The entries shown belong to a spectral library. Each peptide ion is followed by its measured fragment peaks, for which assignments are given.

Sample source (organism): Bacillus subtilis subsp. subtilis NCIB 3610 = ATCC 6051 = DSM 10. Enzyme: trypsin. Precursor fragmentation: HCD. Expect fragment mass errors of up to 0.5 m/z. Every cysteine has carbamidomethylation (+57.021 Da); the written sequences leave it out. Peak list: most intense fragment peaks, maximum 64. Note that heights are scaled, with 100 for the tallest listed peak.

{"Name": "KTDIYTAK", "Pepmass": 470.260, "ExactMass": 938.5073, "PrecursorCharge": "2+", "peaks": [[201.18, 3], [213.23, 4], [218.16, 20, "y2"], [221.05, 9], [229.14, 5], [230.17, 6, "b2"], [240.18, 4], [249.07, 22], [250.06, 5], [258.15, 7], [260.30, 4], [267.29, 18], [318.18, 3], [319.20, 15, "y3"], [328.15, 7, "b3-NH3"], [330.09, 7], [331.15, 4], [339.07, 5], [341.11, 4], [345.11, 6, "b3"], [348.19, 7], [357.14, 5], [366.19, 6], [371.15, 3], [405.91, 16], [413.62, 4], [428.16, 4], [430.47, 3], [442.17, 9], [445.18, 5], [452.17, 10], [453.08, 15], [456.28, 3], [458.16, 5, "b4"], [461.62, 100, "parent-H2O^2"], [475.07, 4], [477.32, 3], [482.19, 14, "y4"], [493.10, 5], [546.19, 3], [574.22, 12], [575.31, 4], [591.08, 8], [594.10, 3], [595.22, 14, "y5"], [596.36, 5, "y5 13C"], [609.12, 6], [647.32, 4], [673.34, 24], [674.48, 7], [704.19, 9], [705.24, 5], [710.30, 28, "y6"], [711.33, 10, "y6 13C"], [722.28, 6, "b6"], [725.14, 4], [775.34, 5, "b7-H2O"], [776.39, 3], [793.32, 14, "b7"], [794.29, 6], [811.38, 61, "y7"], [812.38, 18, "y7 13C"], [821.33, 9], [826.21, 4]]}
Match confidence: 0.99

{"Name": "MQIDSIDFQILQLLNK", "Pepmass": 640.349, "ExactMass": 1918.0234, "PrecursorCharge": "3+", "peaks": [[201.06, 32], [226.22, 27], [227.06, 34], [228.04, 24], [242.11, 48], [243.12, 39], [244.14, 28], [260.14, 58, "b2"], [261.08, 61, "y2"], [285.13, 25], [298.22, 33], [316.12, 32], [355.21, 54], [357.20, 31], [373.17, 38, "b3"], [374.09, 62, "y3"], [383.20, 24], [391.05, 29], [399.18, 25], [413.18, 32], [426.21, 35], [432.19, 24], [459.10, 24], [466.30, 26], [468.21, 34], [470.34, 30], [471.56, 30], [477.04, 40], [482.17, 24], [487.36, 42, "y4"], [491.04, 25], [492.37, 28], [509.08, 29], [511.20, 31], [527.13, 84], [538.39, 28], [540.31, 32], [541.18, 27], [558.22, 26, "b5-NH3"], [569.07, 37], [575.16, 24, "b5"], [590.50, 27], [591.40, 25], [595.49, 56], [598.24, 36], [612.16, 63], [615.34, 40, "y5"], [622.17, 81], [623.22, 42], [631.62, 62], [653.20, 24, "b11^2"], [656.10, 25], [669.96, 26], [674.25, 29], [719.41, 27], [728.39, 100, "y6"], [729.47, 27, "y6 13C"], [803.21, 60], [832.14, 38], [841.52, 65, "y7"], [842.62, 26, "y7 13C"], [867.98, 44], [888.39, 24], [1035.18, 29]]}
Match confidence: 0.99